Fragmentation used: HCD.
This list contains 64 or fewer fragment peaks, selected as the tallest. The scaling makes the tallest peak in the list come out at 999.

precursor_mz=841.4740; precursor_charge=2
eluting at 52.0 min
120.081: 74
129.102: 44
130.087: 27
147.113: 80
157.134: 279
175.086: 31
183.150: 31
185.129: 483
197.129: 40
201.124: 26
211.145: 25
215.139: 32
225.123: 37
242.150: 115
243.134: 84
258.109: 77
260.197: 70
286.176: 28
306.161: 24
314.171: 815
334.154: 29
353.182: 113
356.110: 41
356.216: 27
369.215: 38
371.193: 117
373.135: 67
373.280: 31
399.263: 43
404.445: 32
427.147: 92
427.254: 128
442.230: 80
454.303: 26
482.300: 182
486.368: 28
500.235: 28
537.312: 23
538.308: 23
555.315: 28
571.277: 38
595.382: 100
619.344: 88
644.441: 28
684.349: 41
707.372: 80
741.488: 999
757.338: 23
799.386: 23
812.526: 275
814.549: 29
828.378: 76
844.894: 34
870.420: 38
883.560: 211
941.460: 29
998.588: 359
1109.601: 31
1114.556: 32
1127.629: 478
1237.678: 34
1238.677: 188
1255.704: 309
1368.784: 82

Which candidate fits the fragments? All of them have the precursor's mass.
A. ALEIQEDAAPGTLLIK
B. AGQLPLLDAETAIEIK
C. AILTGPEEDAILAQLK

Selected: A, ALEIQEDAAPGTLLIK. Matched b and y ions stand at 20 for A, 3 for B and 4 for C.

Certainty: almost certain
Ions assigned:
- 147.11: y1
- 260.20: y2
- 373.28: y3
- 486.37: y4
- 644.44: y6
- 741.49: y7
- 812.53: y8
- 883.56: y9
- 998.59: y10
- 1127.63: y11
- 1255.70: y12
- 1368.78: y13
- 185.13: b2
- 314.17: b3
- 427.25: b4
- 555.32: b5
- 684.35: b6
- 799.39: b7
- 870.42: b8
- 941.46: b9
- 129.10: y1-H2O
- 130.09: y1-NH3
- 1237.68: y12-H2O
- 1238.68: y12-NH3
- 619.34: y12-H2O^2
- 157.13: a2
- 286.18: a3
- 399.26: a4
- 197.13: TL-H2O internal
- 215.14: TL internal
- 225.12: LE-H2O internal
- 242.15: IQ internal
- 243.13: LE internal
- 258.11: QE internal
- 353.18: EIQ-H2O internal
- 356.22: LEI internal
- 369.22: PGTL internal
- 371.19: EIQ internal
- 373.14: QED internal
- 482.30: PGTLL internal
- 500.24: EIQE internal
- 595.38: PGTLLI internal